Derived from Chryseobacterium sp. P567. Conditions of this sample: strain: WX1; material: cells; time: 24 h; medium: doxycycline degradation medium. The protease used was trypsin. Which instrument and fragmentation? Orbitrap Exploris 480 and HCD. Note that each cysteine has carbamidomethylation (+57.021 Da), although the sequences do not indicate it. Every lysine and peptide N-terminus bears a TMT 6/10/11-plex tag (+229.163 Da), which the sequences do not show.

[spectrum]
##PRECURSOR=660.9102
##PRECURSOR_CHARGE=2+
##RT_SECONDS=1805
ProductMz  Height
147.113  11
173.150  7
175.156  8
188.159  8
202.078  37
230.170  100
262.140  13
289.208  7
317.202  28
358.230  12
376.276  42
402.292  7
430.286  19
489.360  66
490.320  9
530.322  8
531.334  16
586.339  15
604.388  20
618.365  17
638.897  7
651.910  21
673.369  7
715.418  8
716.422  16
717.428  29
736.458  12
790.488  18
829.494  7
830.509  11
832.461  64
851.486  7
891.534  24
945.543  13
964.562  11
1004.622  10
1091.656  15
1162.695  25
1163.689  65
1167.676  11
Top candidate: SLTSVDLK
Match confidence: near certain, 99%
Elemental formula: C53[13C]8H107N11[15N]2O18
Calculated mass: 1319.8066 Da
Mass error: -0.6 ppm
Matched intensity: 60%
Bonds covered: 7 of 7
Ion assignments:
230.170 → intact tag
289.208 → a1
317.202 → b1
376.276 → y1
402.292 → a2
430.286 → b2
489.360 → y2
531.334 → b3
604.388 → y3
618.365 → b4
651.910 → parent-H2O++
717.428 → b5
790.488 → y5
832.461 → b6
891.534 → y6
945.543 → b7
1004.622 → y7